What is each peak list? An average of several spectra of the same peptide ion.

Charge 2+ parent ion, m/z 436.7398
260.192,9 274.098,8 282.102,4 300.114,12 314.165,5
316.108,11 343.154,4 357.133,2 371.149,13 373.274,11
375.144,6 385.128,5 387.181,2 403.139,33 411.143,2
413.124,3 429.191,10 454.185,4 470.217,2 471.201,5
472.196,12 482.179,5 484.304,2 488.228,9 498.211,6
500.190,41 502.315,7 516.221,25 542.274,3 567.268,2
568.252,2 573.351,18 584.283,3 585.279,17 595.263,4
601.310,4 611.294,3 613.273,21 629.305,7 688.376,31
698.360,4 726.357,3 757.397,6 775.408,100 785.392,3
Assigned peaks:
260.192 → y2
274.098 → internal SDA
282.102 → b3-18
300.114 → b3
314.165 → internal AEL
316.108 → internal DAE
343.154 → a4
371.149 → b4
373.274 → y3
403.139 → internal SDAE
429.191 → internal DAEL
472.196 → a5
482.179 → b5-18
484.304 → y4-18
500.190 → b5
502.315 → y4
573.351 → y5
585.279 → a6
595.263 → b6-18
613.273 → b6
688.376 → y6
698.360 → a7
726.357 → b7
757.397 → y7-18
775.408 → y7
Best hit: PSDAELLK [very strong]
Cleavages seen: 7 of 7

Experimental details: Derived from Zea mays. Which fragmentation method? CID.